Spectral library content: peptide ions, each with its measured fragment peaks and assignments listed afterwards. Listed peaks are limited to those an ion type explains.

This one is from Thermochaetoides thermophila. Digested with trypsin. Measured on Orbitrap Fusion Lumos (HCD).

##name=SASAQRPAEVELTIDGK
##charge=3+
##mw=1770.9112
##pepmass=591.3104
| mz | Rel. Int. | annotation |
| --- | --- | --- |
| 186.124 | 47 | y2-H2O |
| 187.144 | 31 | LT-CO internal |
| 197.128 | 19 | LT-H2O internal |
| 201.087 | 19 | AE internal |
| 201.123 | 43 | EV-CO internal |
| 204.134 | 372 | y2 |
| 215.139 | 57 | LT internal |
| 228.098 | 87 | b3-H2O |
| 229.118 | 63 | EV internal |
| 246.108 | 90 | b3 |
| 267.150 | 14 | y5++ |
| 298.139 | 25 | PAE internal |
| 299.135 | 39 | b4-H2O |
| 301.151 | 26 | y3-H2O |
| 319.161 | 284 | y3 |
| 323.692 | 16 | y6++ |
| 330.166 | 29 | TID internal |
| 414.234 | 16 | y4-H2O |
| 432.245 | 123 | y4 |
| 440.717 | 27 | b9-H2O++ |
| 443.237 | 63 | SAQR internal |
| 449.723 | 28 | b9++ |
| 490.250 | 23 | b10-H2O++ |
| 515.282 | 17 | y5-H2O |
| 533.293 | 234 | y5 |
| 554.773 | 19 | b11-H2O++ |
| 585.306 | 19 | parent-H2O+++ |
| 601.305 | 29 | b6 |
| 628.365 | 15 | y6-H2O |
| 646.376 | 231 | y6 |
| 664.363 | 62 | y12++ |
| 719.387 | 36 | y13-H2O++ |
| 719.883 | 56 | y13-NH3++ |
| 728.392 | 151 | y13++ |
| 754.904 | 28 | y14-H2O++ |
| 757.407 | 36 | y7-H2O |
| 763.911 | 215 | y14++ |
| 769.397 | 22 | b8 |
| 775.418 | 180 | y7 |
| 798.422 | 70 | y15-H2O++ |
| 798.922 | 96 | y15-H2O++ iso1 |
| 807.427 | 999 | y15++ |
| 842.944 | 55 | y16++ |
| 870.440 | 19 | a9 |
| 874.486 | 62 | y8 |
| 880.425 | 28 | b9-H2O |
| 898.436 | 145 | b9 |
| 997.503 | 38 | b10 |
| 1003.527 | 23 | y9 |
| 1126.546 | 54 | b11 |
| 1171.616 | 61 | y11 |
$$$$
Match confidence: 99%

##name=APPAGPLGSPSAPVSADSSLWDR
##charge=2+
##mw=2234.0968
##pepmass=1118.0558
| mz | Rel. Int. | annotation |
| --- | --- | --- |
| 266.149 | 120 | b3 |
| 268.167 | 44 | GPL internal |
| 323.172 | 49 | PPAG internal |
| 337.186 | 135 | b4 |
| 355.198 | 60 | PLGS internal |
| 366.213 | 96 | a5 |
| 394.209 | 168 | b5 |
| 476.225 | 42 | y3 |
| 533.308 | 82 | PPAGPL internal |
| 576.351 | 73 | a7 |
| 604.343 | 76 | b7 |
| 661.366 | 90 | b8 |
| 720.404 | 108 | a9 |
| 730.384 | 93 | b9-H2O |
| 748.397 | 274 | b9 |
| 763.372 | 278 | y6 |
| 878.402 | 69 | y7 |
| 921.453 | 112 | y18++ |
| 949.432 | 60 | y8 |
| 949.960 | 88 | y19++ |
| 1003.524 | 64 | b12 |
| 1034.010 | 186 | y21++ |
| 1036.472 | 118 | y9 |
| 1082.535 | 999 | y22++ |
| 1109.044 | 73 | parent-H2O++ |
| 1232.590 | 495 | y11 |
| 1303.629 | 66 | y12 |
| 1487.710 | 942 | y14 |
| 1556.725 | 52 | y15-H2O |
| 1574.740 | 204 | y15 |
| 1631.763 | 354 | y16 |
| 1841.905 | 170 | y18 |
| 1898.921 | 112 | y19 |
| 1969.955 | 70 | y20 |
$$$$
Match confidence: 99%

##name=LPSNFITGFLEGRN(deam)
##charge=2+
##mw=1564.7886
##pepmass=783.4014
| mz | Rel. Int. | annotation |
| --- | --- | --- |
| 183.149 | 148 | a2 |
| 185.092 | 95 | PS internal |
| 202.082 | 54 | SN internal |
| 211.144 | 113 | b2 |
| 261.160 | 50 | FI internal |
| 298.176 | 59 | b3 |
| 299.135 | 140 | PSN internal |
| 306.145 | 55 | TGF internal |
| 347.167 | 158 | y3 |
| 395.190 | 54 | b4-NH3 |
| 412.218 | 73 | b4 |
| 446.203 | 229 | PSNF internal |
| 476.211 | 60 | y4 |
| 531.291 | 125 | a5 |
| 542.259 | 111 | b5-NH3 |
| 559.288 | 203 | b5 |
| 589.293 | 74 | y5 |
| 717.855 | 53 | y13-H2O++ |
| 726.859 | 223 | y13++ |
| 736.358 | 70 | y6 |
| 774.885 | 55 | parent-NH3++ |
| 793.385 | 414 | y7 |
| 894.432 | 999 | y8 |
| 1007.517 | 525 | y9 |
| 1154.584 | 250 | y10 |
| 1268.625 | 204 | y11 |
| 1355.658 | 478 | y12 |
| 1452.708 | 86 | y13 |
$$$$
Match confidence: 99%

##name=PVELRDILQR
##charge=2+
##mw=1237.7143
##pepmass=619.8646
| mz | Rel. Int. | annotation |
| --- | --- | --- |
| 197.128 | 181 | b2 |
| 242.150 | 68 | LQ internal |
| 286.151 | 92 | y2-NH3 |
| 303.177 | 115 | y2 |
| 326.171 | 110 | b3 |
| 416.262 | 78 | y3 |
| 457.282 | 999 | y7++ |
| 521.800 | 49 | y8++ |
| 529.344 | 405 | y4 |
| 610.858 | 192 | parent-H2O++ |
| 611.351 | 561 | parent-NH3++ |
| 644.370 | 137 | y5 |
| 693.355 | 62 | b6-NH3 |
| 710.382 | 384 | b6 |
| 783.447 | 97 | y6-NH3 |
| 805.461 | 69 | b7-H2O |
| 823.465 | 93 | b7 |
| 896.529 | 122 | y7-NH3 |
| 936.549 | 162 | b8 |
| 1025.570 | 363 | y8-NH3 |
| 1064.608 | 449 | b9 |
| 1124.641 | 110 | y9-NH3 |
$$$$
Match confidence: 99%